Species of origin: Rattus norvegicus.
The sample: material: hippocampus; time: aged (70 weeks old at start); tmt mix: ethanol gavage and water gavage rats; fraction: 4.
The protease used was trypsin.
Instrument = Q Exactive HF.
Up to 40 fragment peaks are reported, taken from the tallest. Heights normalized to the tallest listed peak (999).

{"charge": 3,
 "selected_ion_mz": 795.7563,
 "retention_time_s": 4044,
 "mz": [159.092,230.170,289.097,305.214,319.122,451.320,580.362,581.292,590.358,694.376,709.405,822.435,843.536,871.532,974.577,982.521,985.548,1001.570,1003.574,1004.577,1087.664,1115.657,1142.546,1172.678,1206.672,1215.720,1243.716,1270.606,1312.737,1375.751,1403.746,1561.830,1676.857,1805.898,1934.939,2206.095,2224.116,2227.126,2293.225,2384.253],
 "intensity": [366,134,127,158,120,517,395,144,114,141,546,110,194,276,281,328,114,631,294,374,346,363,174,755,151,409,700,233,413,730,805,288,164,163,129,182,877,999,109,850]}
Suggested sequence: [+304.2071]-REPALMIGAC[+57.0215]WSEEK[+304.2071] (0.99)
Modified residues: a TMTpro tag on the N-terminus, carbamidomethylation on C10 and a TMTpro tag on K15 | Molecular formula: C92[13C]14H171N23[15N]4O30S2 | Theoretical neutral mass: 2384.2478 Da | Mass error: -0.3 ppm | Share of listed intensity explained: 57% | Backbone bonds with an ion: 9 of 14 | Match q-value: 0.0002 | Species: Rattus norvegicus | Measured neutral mass: 2384.247 Da | Residues the ladder does not order: R1-E2, P3-L5, M6-I7, W11-S12
Peak assignments: 451.320 y1, 580.362 y2, 709.405 y3, 982.521 y5, 1142.546 y6, 1270.606 y8, 590.358 b2, 871.532 b5, 1115.657 b7, 1172.678 b8, 1243.716 b9, 1403.746 b10, 1676.857 b12, 1805.898 b13, 1934.939 b14, 985.548 b6-NH3, 843.536 a5, 1087.664 a7, 1215.720 a9, 1375.751 a10, 289.097 internal-GAC[+57.0215], 159.092 imm(W), 305.214 intact tag